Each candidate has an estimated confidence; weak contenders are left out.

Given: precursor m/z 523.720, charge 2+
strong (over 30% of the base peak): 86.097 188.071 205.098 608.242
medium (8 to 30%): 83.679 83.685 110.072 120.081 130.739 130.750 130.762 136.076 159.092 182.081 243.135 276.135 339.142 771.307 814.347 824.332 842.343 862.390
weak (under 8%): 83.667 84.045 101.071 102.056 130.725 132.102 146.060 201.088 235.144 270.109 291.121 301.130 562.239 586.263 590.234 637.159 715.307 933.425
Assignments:
mz,ion
205.098,y1+ +W
276.135,y2+ +A
339.142,b3+ +HSN
608.242,b6+ +PGD
771.307,b7+ +Y
842.343,b8+ +A
590.234,b6-H2O+
824.332,b8-H2O+
814.347,a8+
270.109,int PGD
110.072,immonium H
136.076,immonium Y
159.092,immonium W
Sequence: HSNPGDYAW, probability 99%
PTMs: none
Molecular formula: C47H59N13O15
Calculated mass: 1045.4254 Da
Explained intensity: 47%
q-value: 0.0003
Organism: Homo sapiens
Measured neutral mass: 1045.425 Da
Order not fixed by the main ion series: H1-N3, P4-D6

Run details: Species of origin: Homo sapiens. Note that the peptides were measured with no protease digestion. Acquired on Q Exactive HF.